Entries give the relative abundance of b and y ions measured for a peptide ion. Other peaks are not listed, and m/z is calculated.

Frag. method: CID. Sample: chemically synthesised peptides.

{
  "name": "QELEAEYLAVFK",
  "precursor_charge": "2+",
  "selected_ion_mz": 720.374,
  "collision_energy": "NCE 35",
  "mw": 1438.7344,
  "m_z": [258.108, 294.181, 371.193, 393.250, 435.242, 464.287, 470.761, 500.235, 535.282, 571.272, 577.371, 591.824, 656.345, 700.315, 740.434, 863.378, 869.477, 940.514, 976.462, 1047.499, 1069.556, 1146.568, 1182.641, 1293.636, 1311.683],
  "RelativeIntensity": [8, 31, 10, 20, 1, 41, 1, 6, 1, 4, 32, 14, 1, 5, 71, 3, 64, 100, 5, 6, 37, 8, 36, 3, 2],
  "annotation": ["b2", "y2", "b3", "y3", "y7^2", "y4", "y8^2", "b4", "y9^2", "b5", "y5", "y10^2", "y11^2", "b6", "y6", "b7", "y7", "y8", "b8", "b9", "y9", "b10", "y10", "b11", "y11"]
}

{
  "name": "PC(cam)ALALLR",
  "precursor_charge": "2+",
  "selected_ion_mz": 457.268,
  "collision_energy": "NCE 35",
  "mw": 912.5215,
  "m_z": [175.119, 236.666, 258.091, 288.203, 329.128, 401.287, 408.742, 442.212, 472.324, 513.249, 585.408, 626.333, 656.445, 739.417, 816.476],
  "RelativeIntensity": [3, 1, 35, 5, 19, 11, 6, 10, 27, 5, 32, 4, 100, 2, 31],
  "annotation": ["y1", "y4^2", "b2", "y2", "b3", "y3", "y7^2", "b4", "y4", "b5", "y5", "b6", "y6", "b7", "y7"]
}

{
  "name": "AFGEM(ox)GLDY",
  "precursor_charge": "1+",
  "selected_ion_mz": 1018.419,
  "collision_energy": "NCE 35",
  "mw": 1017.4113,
  "m_z": [297.108, 405.177, 410.192, 467.214, 552.212, 609.234, 614.249, 722.318, 743.292, 800.313, 837.345, 947.382],
  "RelativeIntensity": [1, 1, 1, 1, 12, 6, 18, 52, 4, 29, 100, 4],
  "annotation": ["y2", "b4", "y3", "y4", "b5", "b6", "y5", "b7", "y6", "y7", "b8", "y8"]
}

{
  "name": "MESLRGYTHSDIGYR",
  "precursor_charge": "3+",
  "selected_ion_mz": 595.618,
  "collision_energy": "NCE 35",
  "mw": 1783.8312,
  "m_z": [169.595, 175.119, 198.106, 254.648, 261.090, 309.157, 312.161, 337.668, 338.182, 348.122, 395.204, 419.200, 424.206, 461.206, 474.730, 508.288, 538.253, 556.262, 581.769, 584.773, 617.308, 623.315, 639.283, 662.823, 674.329, 695.825, 710.347, 719.365, 724.335, 762.881, 805.867, 827.403, 837.392, 847.406, 938.440, 948.453, 1075.499, 1111.517, 1524.755],
  "RelativeIntensity": [1, 3, 1, 1, 11, 3, 3, 2, 4, 4, 22, 5, 20, 4, 12, 61, 55, 10, 48, 8, 8, 37, 50, 13, 6, 13, 100, 7, 15, 74, 12, 44, 10, 8, 30, 8, 1, 1, 1],
  "annotation": ["y2^2", "y1", "y3^2", "y4^2", "b2", "b5^2", "y5^2", "b6^2", "y2", "b3", "y3", "b7^2", "y7^2", "b4", "y8^2", "y4", "b9^2", "y9^2", "b10^2", "y10^2", "b5", "y5", "b11^2", "y11^2", "b6", "b12^2", "y6", "y12^2", "b13^2", "y13^2", "b14^2", "y14^2", "b7", "y7", "b8", "y8", "b9", "y9", "y13"]
}

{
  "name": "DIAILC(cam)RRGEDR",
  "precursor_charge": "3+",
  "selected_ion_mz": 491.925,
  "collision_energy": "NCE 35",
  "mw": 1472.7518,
  "m_z": [175.119, 210.098, 229.118, 290.146, 300.155, 316.659, 394.710, 413.239, 419.188, 476.210, 499.782, 526.324, 528.293, 531.267, 587.809, 592.814, 623.328, 632.311, 650.327, 679.870, 686.354, 788.412, 842.455, 1055.578],
  "RelativeIntensity": [22, 1, 13, 19, 10, 3, 1, 3, 1, 7, 2, 1, 3, 1, 2, 76, 32, 1, 100, 22, 1, 1, 1, 1],
  "annotation": ["y1", "y3^2", "b2", "y2", "b3", "y5^2", "y6^2", "b4", "y3", "y4", "b8^2", "b5", "b9^2", "y8^2", "y9^2", "b10^2", "y10^2", "y5", "b11^2", "y11^2", "b6", "y6", "b7", "b9"]
}

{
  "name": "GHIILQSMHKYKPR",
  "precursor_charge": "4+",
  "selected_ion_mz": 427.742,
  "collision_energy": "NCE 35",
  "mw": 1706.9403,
  "m_z": [134.094, 175.119, 188.448, 195.088, 211.132, 231.147, 267.674, 272.172, 282.169, 308.172, 320.513, 331.703, 346.216, 349.524, 375.219, 382.546, 392.210, 400.267, 414.746, 421.256, 429.905, 467.599, 479.599, 480.266, 505.294, 509.269, 523.782, 534.340, 550.980, 563.330, 573.316, 587.811, 644.353, 654.848, 662.398, 691.425, 700.895, 749.430, 757.437, 767.422, 828.484, 880.471, 959.524, 1017.530],
  "RelativeIntensity": [1, 2, 1, 18, 2, 4, 3, 7, 2, 18, 3, 4, 4, 10, 3, 2, 7, 8, 28, 80, 1, 11, 5, 18, 40, 2, 100, 26, 1, 6, 1, 27, 22, 1, 3, 2, 3, 2, 1, 1, 1, 1, 1, 1],
  "annotation": ["y3^3", "y1", "y4^3", "b2", "b4^2", "y5^3", "b5^2", "y2", "y4^2", "b3", "y7^3", "b6^2", "y5^2", "y8^3", "b7^2", "b10^3", "y9^3", "y3", "y6^2", "b4", "y10^3", "y11^3", "b12^3", "y7^2", "y12^3", "b9^2", "y8^2", "b5", "y13^3", "y4", "b10^2", "y9^2", "y10^2", "b11^2", "b6", "y5", "y11^2", "b7", "y12^2", "b13^2", "y6", "b8", "y7", "b9"]
}

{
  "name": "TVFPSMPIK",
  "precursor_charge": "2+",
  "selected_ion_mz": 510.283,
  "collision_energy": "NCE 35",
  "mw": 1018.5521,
  "m_z": [147.113, 201.123, 260.197, 288.165, 336.691, 348.192, 357.250, 410.225, 445.245, 488.290, 532.277, 575.322, 663.317, 672.375, 760.370, 819.443, 873.454, 918.512],
  "RelativeIntensity": [1, 30, 1, 1, 1, 17, 2, 71, 1, 1, 1, 2, 1, 40, 1, 100, 1, 1],
  "annotation": ["y1", "b2", "y2", "y5^2", "y6^2", "b3", "y3", "y7^2", "b4", "y4", "b5", "y5", "b6", "y6", "b7", "y7", "b8", "y8"]
}